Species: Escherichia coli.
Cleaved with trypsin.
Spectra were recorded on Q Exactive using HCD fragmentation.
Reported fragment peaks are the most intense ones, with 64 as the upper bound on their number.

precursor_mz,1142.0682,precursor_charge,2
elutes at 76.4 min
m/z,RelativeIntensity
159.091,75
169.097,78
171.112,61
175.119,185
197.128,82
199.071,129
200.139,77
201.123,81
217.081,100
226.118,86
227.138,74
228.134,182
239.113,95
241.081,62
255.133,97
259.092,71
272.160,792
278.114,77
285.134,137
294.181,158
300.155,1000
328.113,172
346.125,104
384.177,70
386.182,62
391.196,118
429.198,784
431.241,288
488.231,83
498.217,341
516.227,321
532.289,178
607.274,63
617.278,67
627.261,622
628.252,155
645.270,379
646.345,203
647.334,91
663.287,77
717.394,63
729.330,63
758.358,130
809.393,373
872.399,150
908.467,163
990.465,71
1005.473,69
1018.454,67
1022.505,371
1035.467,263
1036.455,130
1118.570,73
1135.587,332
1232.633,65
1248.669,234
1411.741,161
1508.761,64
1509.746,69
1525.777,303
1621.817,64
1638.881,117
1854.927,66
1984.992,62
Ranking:
  [+57.0215]-IEESEINYLLNVYNTHFK (90%)
Mods: carbamidomethylation on the N-terminus
Elemental formula: C104H155N25O33
Error: -0.0 ppm
Bond coverage: 15 of 17
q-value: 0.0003
Labelled peaks: b1 171.112, internal-ES-18 199.071, internal-IN-28 200.139, internal-ES 217.081, internal-IN 228.134, internal-TH 239.113, internal-EE-18 241.081, internal-EE 259.092, a2 272.160, internal-NY 278.114, internal-HF 285.134, y2 294.181, b2 300.155, internal-EES-18 328.113, internal-EES 346.125, internal-THF 386.182, internal-INY 391.196, b3 429.198, y3 431.241, b4-18 498.217, b4 516.227, y4 532.289, a5 617.278, b5-18 627.261, b5 645.270, b6 758.358, y6 809.393, b7 872.399, y7 908.467, y8-17 1005.473, y8 1022.505, b8 1035.467, y9-17 1118.570, y9 1135.587, y10 1248.669, y11 1411.741, y12-17 1508.761, y12 1525.777, y13-17 1621.817, y13 1638.881, y15 1854.927